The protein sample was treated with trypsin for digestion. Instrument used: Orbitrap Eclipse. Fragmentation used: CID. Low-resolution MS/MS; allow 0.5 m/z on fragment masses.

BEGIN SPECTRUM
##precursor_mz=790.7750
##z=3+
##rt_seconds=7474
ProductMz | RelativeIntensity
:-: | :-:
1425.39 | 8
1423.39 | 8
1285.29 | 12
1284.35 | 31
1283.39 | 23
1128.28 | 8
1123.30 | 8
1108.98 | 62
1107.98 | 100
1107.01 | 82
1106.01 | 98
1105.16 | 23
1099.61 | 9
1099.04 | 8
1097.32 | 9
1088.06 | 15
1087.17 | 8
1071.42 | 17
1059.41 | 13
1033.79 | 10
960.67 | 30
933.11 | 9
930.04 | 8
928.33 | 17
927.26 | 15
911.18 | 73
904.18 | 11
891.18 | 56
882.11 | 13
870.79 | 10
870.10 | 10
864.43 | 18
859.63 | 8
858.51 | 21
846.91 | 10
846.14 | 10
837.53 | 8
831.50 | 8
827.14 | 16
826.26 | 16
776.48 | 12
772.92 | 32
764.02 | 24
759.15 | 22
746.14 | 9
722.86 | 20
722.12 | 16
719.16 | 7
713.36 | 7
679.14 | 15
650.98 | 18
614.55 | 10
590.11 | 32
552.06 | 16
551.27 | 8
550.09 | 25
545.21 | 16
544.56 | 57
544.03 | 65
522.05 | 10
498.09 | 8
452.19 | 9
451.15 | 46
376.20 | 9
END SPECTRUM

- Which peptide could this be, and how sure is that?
  (+304.21)-GVEERPDGVTVTFEVK(+304.21)
Posterior probability: 0.99

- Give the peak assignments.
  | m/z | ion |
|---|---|
| 451.15 | y1 |
| 550.09 | y2 |
| 679.14 | y3 |
| 927.26 | y5 |
| 1283.39 | y9 |
| 891.18 | y13^2 |
| 590.11 | b3 |
| 719.16 | b4 |
| 1087.17 | b7 |
| 544.03 | b7^2 |
| 722.12 | b11^2 |
| 772.92 | b12^2 |
| 846.14 | b13^2 |
| 911.18 | b14^2 |
| 960.67 | b15^2 |
| 713.36 | b11-18^2 |
| 1059.41 | a7 |
| 826.26 | y4 or y12^2 |
| 452.19 | y1 13C |
| 551.27 | y2 13C |

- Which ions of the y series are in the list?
  y1, y2, y3, y5, y9 and y13.

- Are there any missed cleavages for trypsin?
  No.

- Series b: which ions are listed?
  b3, b4, b7, b11, b12, b13, b14 and b15.

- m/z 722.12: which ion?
  That peak, m/z 722.12, is b11^2: the first 11 residues (GVEERPDGVTV), charge 2+.